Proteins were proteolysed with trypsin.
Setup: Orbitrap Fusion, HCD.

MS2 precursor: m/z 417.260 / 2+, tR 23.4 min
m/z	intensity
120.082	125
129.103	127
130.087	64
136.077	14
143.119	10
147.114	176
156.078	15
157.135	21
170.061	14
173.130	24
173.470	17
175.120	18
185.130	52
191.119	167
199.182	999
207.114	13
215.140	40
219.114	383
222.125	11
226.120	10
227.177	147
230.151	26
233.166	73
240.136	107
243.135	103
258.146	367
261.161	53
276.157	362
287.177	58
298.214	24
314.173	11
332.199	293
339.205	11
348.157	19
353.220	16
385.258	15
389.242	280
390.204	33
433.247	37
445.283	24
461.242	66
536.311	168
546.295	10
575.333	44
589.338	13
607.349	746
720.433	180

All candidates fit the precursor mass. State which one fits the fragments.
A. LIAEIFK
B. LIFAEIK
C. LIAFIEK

Candidate C. Count of matched b and y ions: 6 for A, 6 for B and 9 for C.

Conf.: 0.99
Peak identities: 199.182 a2, 607.349 y5, 219.114 internal AF, 258.146 y2-H2O, 276.157 y2, 332.199 internal IAF, 389.242 y3, 720.433 y6, 147.114 y1, 536.311 y4, 191.119 internal AF-CO, 227.177 b2, 129.103 y1-H2O, 120.082 Imm-F, 243.135 internal IE, 233.166 internal FI-CO, 461.242 internal AFIE, 130.087 y1-NH3, 261.161 internal FI, 185.130 internal IA, 215.140 internal IE-CO, 390.204 internal FIE, 298.214 b3, 445.283 b4, 157.135 internal IA-CO, 589.338 y5-H2O